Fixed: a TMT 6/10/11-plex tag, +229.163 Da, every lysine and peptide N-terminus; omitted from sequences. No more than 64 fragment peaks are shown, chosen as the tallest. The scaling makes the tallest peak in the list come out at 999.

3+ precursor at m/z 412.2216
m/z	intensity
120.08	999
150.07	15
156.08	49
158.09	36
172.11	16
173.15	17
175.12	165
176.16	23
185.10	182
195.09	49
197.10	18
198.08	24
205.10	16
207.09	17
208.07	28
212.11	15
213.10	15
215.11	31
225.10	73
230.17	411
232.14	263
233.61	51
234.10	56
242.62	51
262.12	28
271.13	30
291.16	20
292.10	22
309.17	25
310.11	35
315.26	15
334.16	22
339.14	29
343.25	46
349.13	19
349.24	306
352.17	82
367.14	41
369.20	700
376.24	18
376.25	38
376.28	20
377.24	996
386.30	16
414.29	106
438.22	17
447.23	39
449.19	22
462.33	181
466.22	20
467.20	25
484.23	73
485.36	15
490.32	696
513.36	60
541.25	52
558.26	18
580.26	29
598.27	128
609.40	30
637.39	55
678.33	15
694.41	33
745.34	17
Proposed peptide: FLFGGDHGR, confident
PTMs: only the fixed ones | Monoisotopic mass: 1233.6457 Da | Source protein: Ryanodine receptor (RyR, Q24498) | Residues: 796-804
Matched peaks: 120.08: immonium F | 158.09: y1-NH3 | 175.12: y1 | 185.10: y3²⁺ | 195.09: int. HG | 205.10: int. FG | 215.11: y2-NH3 | 230.17: cleaved tag | 232.14: y2 | 233.61: y4-H2O²⁺ | 234.10: y4-NH3²⁺ | 242.62: y4²⁺ | 262.12: y5-H2O²⁺ | 271.13: y5²⁺ | 310.11: int. GDH | 349.24: a1 | 352.17: y3-NH3 | 367.14: int. GGDH | 369.20: y3 | 377.24: b1 | 462.33: a2 | 466.22: y4-H2O | 467.20: y4-NH3 | 484.23: y4 | 490.32: b2 | 541.25: y5 | 580.26: y6-H2O | 598.27: y6 | 609.40: a3 | 637.39: b3 | 694.41: b4 | 745.34: y7

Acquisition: Sample: Drosophila melanogaster. Experimental condition: run type: fraction series; strain: w1118; material: thorax (skeletal muscle), male; mixed conditions: age 1 week and 8 weeks; fraction: 13. The digestion used trypsin. These are HCD spectra acquired on Orbitrap Fusion.